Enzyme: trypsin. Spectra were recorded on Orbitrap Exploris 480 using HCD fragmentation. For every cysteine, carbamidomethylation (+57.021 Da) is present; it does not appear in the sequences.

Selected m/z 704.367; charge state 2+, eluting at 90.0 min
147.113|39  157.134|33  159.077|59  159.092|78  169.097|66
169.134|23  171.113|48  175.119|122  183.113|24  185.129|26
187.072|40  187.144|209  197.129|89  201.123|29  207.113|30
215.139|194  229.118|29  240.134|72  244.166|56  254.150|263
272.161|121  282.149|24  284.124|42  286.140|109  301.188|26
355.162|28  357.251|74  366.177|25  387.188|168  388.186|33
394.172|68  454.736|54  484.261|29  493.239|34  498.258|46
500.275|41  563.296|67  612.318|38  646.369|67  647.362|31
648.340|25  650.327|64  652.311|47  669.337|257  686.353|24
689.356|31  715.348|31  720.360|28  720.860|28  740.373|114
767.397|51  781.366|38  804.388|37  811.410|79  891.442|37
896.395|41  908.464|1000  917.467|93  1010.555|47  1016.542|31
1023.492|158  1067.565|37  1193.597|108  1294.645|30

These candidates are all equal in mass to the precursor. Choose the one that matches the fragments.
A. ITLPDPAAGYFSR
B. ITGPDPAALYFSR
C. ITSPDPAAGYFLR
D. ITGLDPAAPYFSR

Candidate D.

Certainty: near certain
Peak identities:
- int. TG, 159.077
- int. PA, 169.097
- int. GL, 171.113
- y(1), 175.119
- a(2), 187.144
- b(2)-H2O, 197.129
- int. LD-CO, 201.123
- b(2), 215.139
- int. LD, 229.118
- int. PAA, 240.134
- a(3), 244.166
- b(3)-H2O, 254.150
- b(3), 272.161
- int. DPA, 284.124
- int. GLD, 286.140
- int. DPAA, 355.162
- int. TGLD, 387.188
- y(8)++, 454.736
- b(5), 500.275
- y(5)-NH3, 652.311
- y(5), 669.337
- y(6), 740.373
- y(7), 811.410
- y(8)-NH3, 891.442
- y(8), 908.464
- y(9), 1023.492
- y(11), 1193.597
- y(12), 1294.645